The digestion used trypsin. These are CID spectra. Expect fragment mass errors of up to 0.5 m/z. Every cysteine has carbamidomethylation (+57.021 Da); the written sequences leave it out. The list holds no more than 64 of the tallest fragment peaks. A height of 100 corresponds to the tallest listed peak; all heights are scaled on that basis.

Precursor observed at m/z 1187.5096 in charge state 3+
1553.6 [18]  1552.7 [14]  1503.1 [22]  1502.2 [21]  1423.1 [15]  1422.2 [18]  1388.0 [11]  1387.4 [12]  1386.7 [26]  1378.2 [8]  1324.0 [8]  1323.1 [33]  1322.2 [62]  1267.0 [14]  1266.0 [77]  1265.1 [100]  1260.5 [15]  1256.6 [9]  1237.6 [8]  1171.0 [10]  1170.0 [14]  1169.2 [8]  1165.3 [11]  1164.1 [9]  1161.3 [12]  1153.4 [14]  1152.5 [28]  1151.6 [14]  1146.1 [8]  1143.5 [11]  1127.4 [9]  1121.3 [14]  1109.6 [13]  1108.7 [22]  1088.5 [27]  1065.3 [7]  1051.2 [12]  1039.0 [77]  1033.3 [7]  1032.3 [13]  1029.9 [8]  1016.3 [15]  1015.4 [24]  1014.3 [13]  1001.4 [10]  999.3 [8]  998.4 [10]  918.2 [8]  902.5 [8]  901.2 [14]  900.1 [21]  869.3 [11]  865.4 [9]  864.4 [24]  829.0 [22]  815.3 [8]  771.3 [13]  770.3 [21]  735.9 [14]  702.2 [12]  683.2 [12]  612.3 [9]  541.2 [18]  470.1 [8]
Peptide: QAQETCAENPESGECAAAWDEVEEVSAAASHAR
ID confidence: very likely
Modified residues: only the fixed ones
Chemical formula: C143H218N44O59S2
Mass error: +6.1 ppm
Explained intensity: 48%
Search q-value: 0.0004
Precursor neutral mass: 3559.507 Da
Stretches of unproven order: Q1-A2, Q3-E4, P10-E11, G13-A16, D20-V22, S30-R33
Peak labels:
m/z 470.1: y4
m/z 541.2: y5
m/z 612.3: y6
m/z 683.2: y7
m/z 735.9: y14++
m/z 770.3: y8
m/z 771.3: y8 M+1
m/z 829.0: y15++
m/z 864.4: y16++
m/z 869.3: y9
m/z 900.1: y17++
m/z 918.2: b8
m/z 998.4: y10
m/z 999.3: y10 M+1
m/z 1015.4: y19++ or b9-NH3
m/z 1032.3: b9
m/z 1033.3: b9 M+1
m/z 1108.7: y21++
m/z 1121.3: y31+++
m/z 1127.4: y11
m/z 1152.5: y22++
m/z 1265.1: y24++
m/z 1322.2: y25++
m/z 1386.7: y26++
m/z 1422.2: y27++
m/z 1502.2: y28++
m/z 1552.7: y29++